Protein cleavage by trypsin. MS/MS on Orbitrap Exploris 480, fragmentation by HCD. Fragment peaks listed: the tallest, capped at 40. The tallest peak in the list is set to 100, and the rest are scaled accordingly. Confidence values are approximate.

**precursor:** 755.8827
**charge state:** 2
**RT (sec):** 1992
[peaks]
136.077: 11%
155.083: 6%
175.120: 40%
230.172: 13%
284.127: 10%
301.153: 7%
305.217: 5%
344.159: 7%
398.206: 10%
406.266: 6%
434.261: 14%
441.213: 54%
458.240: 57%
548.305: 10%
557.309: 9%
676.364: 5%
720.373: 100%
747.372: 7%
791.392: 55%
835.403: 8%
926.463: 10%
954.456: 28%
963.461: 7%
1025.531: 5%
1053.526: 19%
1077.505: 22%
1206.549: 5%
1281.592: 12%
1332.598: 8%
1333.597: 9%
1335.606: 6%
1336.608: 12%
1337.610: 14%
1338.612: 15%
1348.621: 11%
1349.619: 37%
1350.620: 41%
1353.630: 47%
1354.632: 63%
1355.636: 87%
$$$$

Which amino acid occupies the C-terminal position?
Arginine, i.e. R.

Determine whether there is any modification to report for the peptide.
Modified: yes (a TMTpro tag on the N-terminus).

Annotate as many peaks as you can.
  175.120 y(1) +R
  458.240 y(4) +PGE
  557.309 y(5) +V
  720.373 y(6) +Y
  835.403 y(7) +D
  963.461 y(8) +Q
  1077.505 y(9) +N
  434.261 b(1) +[TMTpro]-E
  548.305 b(2) +N
  676.364 b(3) +Q
  791.392 b(4) +D
  954.456 b(5) +Y
  1053.526 b(6) +V
  344.159 y(3)-NH3
  441.213 y(4)-NH3
  406.266 a(1)
  926.463 a(5)
  1025.531 a(6)
  747.372 precursor-NH3++
  155.083 int PG
  284.127 int PGE
  136.077 immonium Y
  305.217 tag ion

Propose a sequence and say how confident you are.
[TMTpro]-ENQDYVPGER
Confidence: very strong, 99%

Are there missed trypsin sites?
It has none.

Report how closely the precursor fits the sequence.
Calculation gives m/z 755.8765, hence an error of +8.2 ppm.

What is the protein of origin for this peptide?
Plexin-B1 (Plxnb1, Q8CJH3), residues 1844 to 1853.

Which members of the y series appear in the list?
y1, y4, y5, y6, y7, y8 and y9.